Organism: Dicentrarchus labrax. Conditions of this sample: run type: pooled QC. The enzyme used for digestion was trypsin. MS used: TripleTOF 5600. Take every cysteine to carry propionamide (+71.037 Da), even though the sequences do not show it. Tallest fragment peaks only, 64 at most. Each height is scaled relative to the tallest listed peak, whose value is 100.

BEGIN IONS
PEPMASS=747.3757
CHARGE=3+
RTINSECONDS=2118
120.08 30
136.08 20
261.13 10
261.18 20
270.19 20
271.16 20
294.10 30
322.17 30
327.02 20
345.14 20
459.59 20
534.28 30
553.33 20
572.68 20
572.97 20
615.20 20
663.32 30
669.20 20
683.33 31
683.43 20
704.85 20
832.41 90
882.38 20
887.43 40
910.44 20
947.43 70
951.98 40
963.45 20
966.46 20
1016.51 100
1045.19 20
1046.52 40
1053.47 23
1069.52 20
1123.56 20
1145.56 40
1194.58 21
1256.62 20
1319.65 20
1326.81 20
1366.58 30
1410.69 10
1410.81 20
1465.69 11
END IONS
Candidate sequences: {"AHLVFDFHQVVDGLQETER": "fairly high"}
Monoisotopic mass: 2239.1022 Da
Explained intensity: 37%
Bond coverage: 8 of 18
Protein's organism: Dicentrarchus labrax
Neutral mass: 2239.105 Da
Order not fixed by the main ion series: A1-H2, L3-V4, F5-F7, H8-Q9, L14-R19
Assignments:
704.85	b(12)^2+
832.41	y(7)
910.44	y(15)^2+
947.43	y(8)
1016.51	y(17)^2+
1046.52	y(9)
1145.56	y(10)
1194.58	b(10)
1256.62	y(11)-NH3
1410.69	y(12)
1465.69	b(13)